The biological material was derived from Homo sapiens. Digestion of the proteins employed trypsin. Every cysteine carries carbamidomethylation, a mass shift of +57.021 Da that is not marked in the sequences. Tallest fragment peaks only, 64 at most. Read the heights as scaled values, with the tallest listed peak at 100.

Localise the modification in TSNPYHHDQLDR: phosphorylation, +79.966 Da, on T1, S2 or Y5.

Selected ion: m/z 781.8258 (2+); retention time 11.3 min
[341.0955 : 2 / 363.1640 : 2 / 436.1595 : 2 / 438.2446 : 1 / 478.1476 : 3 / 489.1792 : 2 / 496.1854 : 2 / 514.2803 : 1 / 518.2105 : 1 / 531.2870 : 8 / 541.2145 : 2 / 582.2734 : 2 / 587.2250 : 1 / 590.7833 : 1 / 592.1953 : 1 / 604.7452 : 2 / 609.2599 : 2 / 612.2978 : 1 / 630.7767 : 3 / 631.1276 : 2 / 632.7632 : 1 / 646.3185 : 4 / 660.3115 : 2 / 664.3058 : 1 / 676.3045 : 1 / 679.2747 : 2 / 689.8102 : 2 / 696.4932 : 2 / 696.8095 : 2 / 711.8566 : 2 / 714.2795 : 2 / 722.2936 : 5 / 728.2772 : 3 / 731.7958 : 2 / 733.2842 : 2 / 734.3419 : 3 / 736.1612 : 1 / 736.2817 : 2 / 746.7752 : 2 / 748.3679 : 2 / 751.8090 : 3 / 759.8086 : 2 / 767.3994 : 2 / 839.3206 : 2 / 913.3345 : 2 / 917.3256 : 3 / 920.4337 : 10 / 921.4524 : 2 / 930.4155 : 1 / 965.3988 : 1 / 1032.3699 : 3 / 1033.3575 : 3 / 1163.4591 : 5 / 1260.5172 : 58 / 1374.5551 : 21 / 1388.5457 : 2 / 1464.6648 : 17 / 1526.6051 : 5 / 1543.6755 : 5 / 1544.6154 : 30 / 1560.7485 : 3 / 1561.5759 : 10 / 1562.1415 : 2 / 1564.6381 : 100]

Supporting ion data: y(8) at 1163.4591, y(9) at 1260.5172 and y(10) at 1374.5551. Fit: Y5, not S2. The modification must be on Y5, not on T1, to fit y(8) at 1163.4591, y(9) at 1260.5172 and y(10) at 1374.5551. The site is Y5: TSNPY[Phospho]HHDQLDR.

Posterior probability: 0.99
Assigned peaks:
478.1476,internal PY[Phospho]H
518.2105,internal HHDQ
531.2870,y(4)
592.1953,internal NPY[Phospho]H
646.3185,y(5)
679.2747,y(10)-NH3^2
722.2936,y(11)-H2O^2
917.3256,b(7)
920.4337,y(7)
1032.3699,b(8)
1163.4591,y(8)
1260.5172,y(9)
1374.5551,y(10)
1388.5457,b(11)